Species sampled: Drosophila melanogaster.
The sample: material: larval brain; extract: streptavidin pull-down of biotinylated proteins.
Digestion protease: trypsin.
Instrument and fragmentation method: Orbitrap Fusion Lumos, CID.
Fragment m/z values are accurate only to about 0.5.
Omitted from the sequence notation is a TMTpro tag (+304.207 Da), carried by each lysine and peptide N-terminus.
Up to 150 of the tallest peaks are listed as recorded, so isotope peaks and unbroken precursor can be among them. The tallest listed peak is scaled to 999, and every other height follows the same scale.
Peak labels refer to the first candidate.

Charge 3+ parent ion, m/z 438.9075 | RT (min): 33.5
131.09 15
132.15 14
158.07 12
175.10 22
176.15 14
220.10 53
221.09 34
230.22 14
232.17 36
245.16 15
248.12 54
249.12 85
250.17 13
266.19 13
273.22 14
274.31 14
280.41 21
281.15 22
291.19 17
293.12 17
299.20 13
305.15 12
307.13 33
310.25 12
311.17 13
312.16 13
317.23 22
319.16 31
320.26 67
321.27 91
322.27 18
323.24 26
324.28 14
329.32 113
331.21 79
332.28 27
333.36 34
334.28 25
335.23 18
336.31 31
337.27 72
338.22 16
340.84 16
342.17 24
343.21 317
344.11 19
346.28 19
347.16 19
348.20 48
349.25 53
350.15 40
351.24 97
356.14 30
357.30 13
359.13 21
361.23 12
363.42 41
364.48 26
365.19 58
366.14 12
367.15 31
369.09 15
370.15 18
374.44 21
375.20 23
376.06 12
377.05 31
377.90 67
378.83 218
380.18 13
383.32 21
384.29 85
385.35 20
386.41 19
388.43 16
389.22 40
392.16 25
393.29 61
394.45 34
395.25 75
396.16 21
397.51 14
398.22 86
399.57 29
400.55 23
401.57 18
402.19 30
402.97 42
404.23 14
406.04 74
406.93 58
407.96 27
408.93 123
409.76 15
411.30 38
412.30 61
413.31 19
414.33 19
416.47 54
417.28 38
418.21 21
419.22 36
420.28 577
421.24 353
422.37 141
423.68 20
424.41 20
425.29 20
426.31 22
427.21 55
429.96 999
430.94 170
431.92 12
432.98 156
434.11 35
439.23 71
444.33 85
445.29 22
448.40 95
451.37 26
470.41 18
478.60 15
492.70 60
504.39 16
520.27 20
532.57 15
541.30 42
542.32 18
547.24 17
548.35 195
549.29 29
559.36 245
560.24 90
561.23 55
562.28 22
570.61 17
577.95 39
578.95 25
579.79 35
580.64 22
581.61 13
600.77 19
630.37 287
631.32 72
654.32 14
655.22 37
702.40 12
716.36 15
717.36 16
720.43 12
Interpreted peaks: {"175.10": "y_1", "232.17": "y_2", "331.21": "y_3", "343.21": "b_3^2+", "378.83": "b_4^2+", "384.29": "y_7^2+", "420.28": "b_1", "432.98": "prec-H2O^3+", "444.33": "y_4", "445.29": "y_4 M+1", "448.40": "y_8^2+", "548.35": "b_2", "549.29": "b_2 M+1", "559.36": "y_5", "560.24": "y_5 M+1", "630.37": "y_6", "631.32": "y_6 M+1"}
Shortlist:
1. DQHADIVGR: very strong
Mods: only the fixed ones; Mass error: -0.4 ppm; Intensity explained: 32%; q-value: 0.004; Precursor neutral mass: 1313.701 Da; Residues the ladder does not order: none